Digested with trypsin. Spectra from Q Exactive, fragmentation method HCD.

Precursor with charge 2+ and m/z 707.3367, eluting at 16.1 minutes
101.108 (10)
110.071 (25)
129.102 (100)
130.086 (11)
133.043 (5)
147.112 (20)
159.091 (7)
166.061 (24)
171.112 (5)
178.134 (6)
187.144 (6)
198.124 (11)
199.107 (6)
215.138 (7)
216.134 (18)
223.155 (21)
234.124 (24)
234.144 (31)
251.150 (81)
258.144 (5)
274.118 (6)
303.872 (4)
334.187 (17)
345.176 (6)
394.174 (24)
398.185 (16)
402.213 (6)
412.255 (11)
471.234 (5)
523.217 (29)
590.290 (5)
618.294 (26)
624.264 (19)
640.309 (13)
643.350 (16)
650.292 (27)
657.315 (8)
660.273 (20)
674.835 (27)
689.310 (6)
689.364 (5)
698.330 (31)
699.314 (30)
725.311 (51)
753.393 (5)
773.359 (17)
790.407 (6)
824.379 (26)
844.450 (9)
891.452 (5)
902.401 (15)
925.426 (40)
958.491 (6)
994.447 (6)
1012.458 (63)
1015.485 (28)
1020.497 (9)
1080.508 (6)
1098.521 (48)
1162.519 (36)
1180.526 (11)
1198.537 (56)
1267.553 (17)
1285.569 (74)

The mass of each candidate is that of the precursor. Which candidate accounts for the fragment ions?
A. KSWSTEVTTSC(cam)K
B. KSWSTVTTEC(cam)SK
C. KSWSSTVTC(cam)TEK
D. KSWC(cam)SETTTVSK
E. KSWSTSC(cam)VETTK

Answer: B
The matched b and y ions number 12 for A, 20 for B, 8 for C, 9 for D and 10 for E.

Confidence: near certain, 99%
Interpreted peaks: 101.11 a1, 129.10 y1-H2O, 130.09 y1-NH3, 133.04 imm C(cam), 147.11 y1, 159.09 imm W, 198.12 b2-H2O, 199.11 b2-NH3, 216.13 b2, 234.14 y2, 274.12 internal-SW, 394.17 y3, 402.21 b3, 471.23 b4-H2O, 523.22 y4, 590.29 b5, 624.26 y5, 689.36 b6, 698.33 precursor-H2O++, 725.31 y6, 790.41 b7, 824.38 y7, 891.45 b8, 925.43 y8, 994.45 y9-H2O, 1012.46 y9, 1020.50 b9, 1162.52 b10-H2O, 1180.53 b10, 1198.54 y10, 1267.55 b11, 1285.57 y11